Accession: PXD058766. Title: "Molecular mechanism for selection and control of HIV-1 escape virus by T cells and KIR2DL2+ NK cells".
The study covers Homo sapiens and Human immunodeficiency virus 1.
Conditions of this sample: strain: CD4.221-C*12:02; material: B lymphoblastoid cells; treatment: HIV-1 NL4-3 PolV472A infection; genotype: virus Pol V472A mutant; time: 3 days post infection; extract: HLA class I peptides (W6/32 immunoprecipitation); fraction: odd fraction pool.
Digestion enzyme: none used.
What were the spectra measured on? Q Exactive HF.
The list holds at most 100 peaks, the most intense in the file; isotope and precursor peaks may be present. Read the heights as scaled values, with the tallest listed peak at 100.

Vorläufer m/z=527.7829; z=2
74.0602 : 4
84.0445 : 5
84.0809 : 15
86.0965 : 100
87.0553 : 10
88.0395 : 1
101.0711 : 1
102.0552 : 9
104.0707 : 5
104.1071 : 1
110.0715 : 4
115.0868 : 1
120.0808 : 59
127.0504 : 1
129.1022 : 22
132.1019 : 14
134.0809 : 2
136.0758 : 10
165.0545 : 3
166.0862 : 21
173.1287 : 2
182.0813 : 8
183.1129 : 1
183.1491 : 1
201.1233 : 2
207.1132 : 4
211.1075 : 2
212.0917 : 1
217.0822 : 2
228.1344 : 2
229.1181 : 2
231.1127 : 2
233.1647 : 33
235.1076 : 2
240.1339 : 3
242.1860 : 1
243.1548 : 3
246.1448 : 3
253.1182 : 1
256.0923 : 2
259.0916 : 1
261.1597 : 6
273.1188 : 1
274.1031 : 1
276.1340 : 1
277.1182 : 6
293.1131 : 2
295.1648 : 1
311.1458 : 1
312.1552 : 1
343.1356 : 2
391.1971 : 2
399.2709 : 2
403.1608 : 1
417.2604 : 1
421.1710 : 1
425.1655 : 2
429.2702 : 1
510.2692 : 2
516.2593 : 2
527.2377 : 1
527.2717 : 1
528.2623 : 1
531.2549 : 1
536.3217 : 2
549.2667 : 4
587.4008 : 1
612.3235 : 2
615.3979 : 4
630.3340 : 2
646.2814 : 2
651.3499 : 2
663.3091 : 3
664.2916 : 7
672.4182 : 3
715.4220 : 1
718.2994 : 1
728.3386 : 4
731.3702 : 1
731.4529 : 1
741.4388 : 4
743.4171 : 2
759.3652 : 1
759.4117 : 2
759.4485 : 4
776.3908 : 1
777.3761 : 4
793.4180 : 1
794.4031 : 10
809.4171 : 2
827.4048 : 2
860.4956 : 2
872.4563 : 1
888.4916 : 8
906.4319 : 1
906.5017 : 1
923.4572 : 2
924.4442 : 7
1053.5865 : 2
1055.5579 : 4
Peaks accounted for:
132.1019  y1 +L
246.1448  y2 +N
794.4031  y7
261.1597  b2 +FI
536.3217  b4 +KF
651.3499  b5 +D
809.4171  b7 +TG
923.4572  b8 +N
228.1344  y2-H2O
229.1181  y2-NH3
776.3908  y7-H2O
777.3761  y7-NH3
906.4319  b8-NH3
233.1647  a2
217.0822  DT internal
242.1860  IK internal
256.0923  DTG-H2O internal
273.1188  TGN internal
274.1031  DTG internal
391.1971  KFD internal
421.1710  FDTG internal
74.0602  imm(T)
84.0809  imm(K-NH3)
86.0965  imm(L/I)
87.0553  imm(N)
88.0395  imm(D)
120.0808  imm(F)
Rank 1: FIKFDTGNL, probability 99%
PTMs: none; Elemental formula: C50H75N11O14; Calculated mass: 1053.5495 Da; Share of listed intensity explained: 56%; Backbone bonds with an ion: 5 of 8; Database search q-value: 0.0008; Neutral mass: 1053.551 Da
Likely interfering peptide: FIRVVGSEF/2 at m/z 527.29, with y1 166.0862, b3 417.2604, b5 615.3979, b6 672.4182, b7 759.4485, y7 793.4180, b8 888.4916, y8 906.5017